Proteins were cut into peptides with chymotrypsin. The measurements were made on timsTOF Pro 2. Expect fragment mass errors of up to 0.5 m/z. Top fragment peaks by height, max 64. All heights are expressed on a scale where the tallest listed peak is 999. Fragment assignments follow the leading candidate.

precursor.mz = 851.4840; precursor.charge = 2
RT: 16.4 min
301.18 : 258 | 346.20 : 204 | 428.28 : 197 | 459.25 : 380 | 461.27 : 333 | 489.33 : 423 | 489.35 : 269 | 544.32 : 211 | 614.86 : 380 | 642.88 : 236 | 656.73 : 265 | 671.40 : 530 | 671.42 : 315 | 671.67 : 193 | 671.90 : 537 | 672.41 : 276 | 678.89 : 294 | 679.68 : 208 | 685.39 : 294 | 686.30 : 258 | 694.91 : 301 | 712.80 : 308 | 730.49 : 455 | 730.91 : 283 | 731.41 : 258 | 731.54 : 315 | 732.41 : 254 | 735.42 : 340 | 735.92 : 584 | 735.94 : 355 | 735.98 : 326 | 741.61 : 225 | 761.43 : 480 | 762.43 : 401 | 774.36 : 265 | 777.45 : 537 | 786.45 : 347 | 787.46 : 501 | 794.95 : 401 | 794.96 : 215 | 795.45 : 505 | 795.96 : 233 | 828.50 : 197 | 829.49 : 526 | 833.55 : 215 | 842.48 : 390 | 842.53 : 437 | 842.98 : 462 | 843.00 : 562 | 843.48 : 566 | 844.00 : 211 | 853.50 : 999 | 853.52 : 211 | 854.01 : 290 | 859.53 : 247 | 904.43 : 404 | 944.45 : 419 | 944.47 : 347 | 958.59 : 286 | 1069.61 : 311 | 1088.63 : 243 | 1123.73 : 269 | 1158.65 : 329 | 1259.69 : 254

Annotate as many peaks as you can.
489.33 (y5); 859.53 (y8); 958.59 (y9); 1158.65 (y11); 1259.69 (y12); 730.91 (y15++); 794.95 (y16++); 735.42 (b15++); 544.32 (y10++ or b6); 842.53 (precursor-H2O++)

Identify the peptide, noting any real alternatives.
IKGSGTAEVELKKGATL
P(correct): 99%

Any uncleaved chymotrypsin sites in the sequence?
1, after L11.

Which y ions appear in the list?
y5, y8, y9, y11, y12, y15 and y16.

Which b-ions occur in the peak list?
b15.

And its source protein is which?
Pyruvate kinase PKM (PKM, P14618), residues 124 to 140.